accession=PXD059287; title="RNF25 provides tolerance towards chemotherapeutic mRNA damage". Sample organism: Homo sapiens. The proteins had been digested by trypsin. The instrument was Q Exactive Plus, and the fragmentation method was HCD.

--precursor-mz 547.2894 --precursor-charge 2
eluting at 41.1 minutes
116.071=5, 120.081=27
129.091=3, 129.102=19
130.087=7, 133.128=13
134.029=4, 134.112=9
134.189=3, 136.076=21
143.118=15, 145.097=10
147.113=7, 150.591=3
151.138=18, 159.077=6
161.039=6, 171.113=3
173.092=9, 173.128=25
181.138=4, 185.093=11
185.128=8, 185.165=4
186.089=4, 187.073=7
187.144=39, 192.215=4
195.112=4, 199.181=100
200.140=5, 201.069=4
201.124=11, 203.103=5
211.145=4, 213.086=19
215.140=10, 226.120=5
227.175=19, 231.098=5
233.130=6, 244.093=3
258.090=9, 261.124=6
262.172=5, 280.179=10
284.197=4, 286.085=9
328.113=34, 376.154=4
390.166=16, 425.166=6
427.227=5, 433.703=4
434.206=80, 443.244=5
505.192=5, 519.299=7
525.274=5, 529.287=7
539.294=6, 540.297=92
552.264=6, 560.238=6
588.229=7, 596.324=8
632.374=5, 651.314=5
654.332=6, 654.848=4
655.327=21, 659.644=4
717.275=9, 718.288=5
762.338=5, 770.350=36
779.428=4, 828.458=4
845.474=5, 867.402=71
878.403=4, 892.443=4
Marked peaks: 199.181: a2, 540.297: y4, 434.206: y7(2+), 867.402: y7, 770.350: y6, 328.113: internal PDD, 136.076: immonium Y, 655.327: y5, 227.175: b2, 213.086: internal PD, 151.138: y1, 390.166: internal PYE, 133.128: y1-H2O, 185.093: internal PD-CO, 280.179: y2, 134.112: y1-NH3, 717.275: internal PDDPYE, 588.229: internal PDDPY, 261.124: internal PY, 233.130: internal PY-CO, 425.166: internal PDDP, 505.192: internal DPYE, 262.172: y2-H2O, 443.244: y3, 211.145: internal LP
First choice: LLPDDPYEK(+4) - 99%
Modifications: a SILAC label on K9 | Molecular formula: C50H72[2H]4N10O17 | Explained intensity: 60% | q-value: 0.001 | From protein: Glutathione S-transferase omega-1 (GSTO1, P78417) | Neutral mass: 1092.564 Da | Stretches of unproven order: none